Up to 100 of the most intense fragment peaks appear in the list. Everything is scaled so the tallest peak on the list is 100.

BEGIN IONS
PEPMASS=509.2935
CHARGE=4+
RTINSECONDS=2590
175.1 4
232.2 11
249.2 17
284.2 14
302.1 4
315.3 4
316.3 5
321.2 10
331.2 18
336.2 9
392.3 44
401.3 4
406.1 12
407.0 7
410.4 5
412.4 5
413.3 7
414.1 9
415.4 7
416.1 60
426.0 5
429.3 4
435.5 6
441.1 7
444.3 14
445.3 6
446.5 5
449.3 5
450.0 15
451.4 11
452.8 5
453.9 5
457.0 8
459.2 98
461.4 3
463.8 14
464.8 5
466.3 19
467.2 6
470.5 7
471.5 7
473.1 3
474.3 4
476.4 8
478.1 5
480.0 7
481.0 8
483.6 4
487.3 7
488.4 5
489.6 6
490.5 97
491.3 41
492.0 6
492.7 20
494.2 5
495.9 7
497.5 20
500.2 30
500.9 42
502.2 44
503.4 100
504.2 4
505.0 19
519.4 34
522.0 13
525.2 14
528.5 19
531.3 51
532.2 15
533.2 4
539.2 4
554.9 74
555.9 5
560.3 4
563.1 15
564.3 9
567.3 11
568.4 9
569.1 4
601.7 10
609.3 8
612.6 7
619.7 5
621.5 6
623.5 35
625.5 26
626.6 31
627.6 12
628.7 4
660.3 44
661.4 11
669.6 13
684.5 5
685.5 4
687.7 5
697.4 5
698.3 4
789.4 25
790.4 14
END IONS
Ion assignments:
175.1  y1+
232.2  y2+
331.2  y3+
444.3  y4+
531.3  y5+
660.3  y6+
789.4  y7+
463.8  y8++
528.5  y9++
490.5  b3++
554.9  b4++
623.5  b5++
459.2  b6+++
502.2  b7+++
505.0  precursor-H2O++++
445.3  y4+ M+1
532.2  y5+ M+1
661.4  y6+ M+1
790.4  y7+ M+1
Proposed sequence: (+304.21)-K(+304.21)LEEHEESLVGR
Probability correct: 0.99
Mods: a TMTpro tag on the N-terminus and a TMTpro tag on K1
Chemical formula: C76[13C]14H150N20[15N]4O28
Calculated mass: 2033.1402 Da
Matched intensity: 39%
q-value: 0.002
Protein: Golgin subfamily B member 1 (GOLGB1, Q14789)
Protein positions: 260-271
Taxon: Homo sapiens
Neutral mass: 2033.145 Da

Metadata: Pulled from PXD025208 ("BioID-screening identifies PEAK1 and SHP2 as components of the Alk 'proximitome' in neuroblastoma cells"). Sample source (organism): Homo sapiens. Streptavidin pull-down of biotinylated proteins, on-bead LysC/trypsin digestion, TMTpro 16-plex labelling, high-pH reversed-phase fractionation into 5 fractions; nanoLC C18 on Orbitrap Fusion Lumos, SPS-MS3 reporter quantitation. Sample details: strain: neuroblastoma cell line expressing inducible ALK-BirA*; material: cells; extract: streptavidin pull-down of biotinylated proteins. Cleavage enzyme: trypsin. How were the spectra acquired? On Orbitrap Fusion Lumos, using CID. Expect fragment mass errors of up to 0.5 m/z.